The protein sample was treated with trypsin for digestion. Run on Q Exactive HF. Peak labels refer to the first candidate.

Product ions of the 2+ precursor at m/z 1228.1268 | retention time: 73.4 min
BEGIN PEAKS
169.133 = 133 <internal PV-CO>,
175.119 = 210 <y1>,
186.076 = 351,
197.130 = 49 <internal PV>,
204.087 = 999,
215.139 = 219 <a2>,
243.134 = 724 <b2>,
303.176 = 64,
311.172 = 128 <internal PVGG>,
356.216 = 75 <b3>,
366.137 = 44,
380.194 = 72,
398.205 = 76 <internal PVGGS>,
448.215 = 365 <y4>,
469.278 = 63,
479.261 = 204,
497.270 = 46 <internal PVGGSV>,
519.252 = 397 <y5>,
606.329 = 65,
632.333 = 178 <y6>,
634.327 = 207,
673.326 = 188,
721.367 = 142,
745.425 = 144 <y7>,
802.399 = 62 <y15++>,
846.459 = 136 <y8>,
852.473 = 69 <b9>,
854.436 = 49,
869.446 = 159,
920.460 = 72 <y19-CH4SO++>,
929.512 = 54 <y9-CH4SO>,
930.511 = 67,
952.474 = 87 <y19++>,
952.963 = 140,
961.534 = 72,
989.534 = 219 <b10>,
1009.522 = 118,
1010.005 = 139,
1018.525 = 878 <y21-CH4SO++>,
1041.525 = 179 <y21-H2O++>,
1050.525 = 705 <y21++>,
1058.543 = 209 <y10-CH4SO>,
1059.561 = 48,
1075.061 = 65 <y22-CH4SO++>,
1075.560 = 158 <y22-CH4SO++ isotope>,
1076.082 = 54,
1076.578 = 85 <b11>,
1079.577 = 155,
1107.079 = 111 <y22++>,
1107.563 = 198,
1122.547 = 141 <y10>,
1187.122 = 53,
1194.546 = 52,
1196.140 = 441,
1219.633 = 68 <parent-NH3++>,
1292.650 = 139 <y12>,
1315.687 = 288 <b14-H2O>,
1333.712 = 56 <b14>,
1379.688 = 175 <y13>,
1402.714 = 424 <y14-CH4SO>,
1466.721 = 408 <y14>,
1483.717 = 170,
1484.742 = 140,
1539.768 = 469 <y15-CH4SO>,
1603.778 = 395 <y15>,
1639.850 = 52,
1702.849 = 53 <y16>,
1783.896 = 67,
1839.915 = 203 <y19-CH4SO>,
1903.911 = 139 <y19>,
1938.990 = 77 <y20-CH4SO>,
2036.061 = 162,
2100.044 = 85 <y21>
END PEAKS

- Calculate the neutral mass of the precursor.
  2454.239 Da = 2 × (m/z − 1.00728).

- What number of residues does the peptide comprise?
  24 residues.

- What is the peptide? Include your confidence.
  1. LEIPVGGSVHSSGIEM[Oxidation]TLLAGSER (confidence 99%)